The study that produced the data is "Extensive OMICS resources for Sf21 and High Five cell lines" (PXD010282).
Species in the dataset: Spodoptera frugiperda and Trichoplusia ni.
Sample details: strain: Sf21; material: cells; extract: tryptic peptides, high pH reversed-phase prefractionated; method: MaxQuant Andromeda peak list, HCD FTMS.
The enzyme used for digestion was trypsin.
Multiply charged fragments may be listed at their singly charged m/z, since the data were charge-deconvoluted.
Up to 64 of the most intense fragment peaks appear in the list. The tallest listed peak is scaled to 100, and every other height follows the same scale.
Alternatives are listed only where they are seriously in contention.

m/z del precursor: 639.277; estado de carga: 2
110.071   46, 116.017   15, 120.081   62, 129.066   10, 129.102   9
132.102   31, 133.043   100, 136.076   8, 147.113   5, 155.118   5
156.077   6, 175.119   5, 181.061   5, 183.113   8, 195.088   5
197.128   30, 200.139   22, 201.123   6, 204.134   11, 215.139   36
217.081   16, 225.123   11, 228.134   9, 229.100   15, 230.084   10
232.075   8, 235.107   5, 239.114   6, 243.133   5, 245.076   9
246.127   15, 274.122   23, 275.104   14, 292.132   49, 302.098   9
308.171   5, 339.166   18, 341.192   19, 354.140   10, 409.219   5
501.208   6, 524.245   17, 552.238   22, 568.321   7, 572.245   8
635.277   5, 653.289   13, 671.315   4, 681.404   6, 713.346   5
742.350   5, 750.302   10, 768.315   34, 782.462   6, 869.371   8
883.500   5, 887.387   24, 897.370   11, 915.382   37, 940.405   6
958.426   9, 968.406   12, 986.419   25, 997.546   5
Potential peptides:
  DEGLHTDFAC(+57.02)L [99%]
Calculated mass: 1276.5394 Da
Intensity explained: 62%
Cleavages seen: 8 of 10
Measured neutral mass: 1276.539 Da
Order not fixed by the main ion series: D1-E2, L4-H5
Peak identities:
m/z 133.043: imm(C(cam))
m/z 120.081: imm(F)
m/z 292.132: y2
m/z 110.071: imm(H)
m/z 915.382: b8
m/z 768.315: b7
m/z 132.102: y1
m/z 986.419: b9
m/z 887.387: a8
m/z 274.122: y2-H2O
m/z 552.238: b5
m/z 524.245: a5
m/z 217.081: a2
m/z 653.289: b6
m/z 968.406: b9-H2O
m/z 897.370: b8-H2O
m/z 354.140: int HTD
m/z 750.302: b7-H2O
m/z 302.098: b3
m/z 245.076: b2
m/z 958.426: a9
m/z 232.075: int AC(+57.02)
m/z 239.114: int HT
m/z 501.208: int HTDF
m/z 409.219: int GLHT
m/z 635.277: b6-H2O
m/z 308.171: int GLH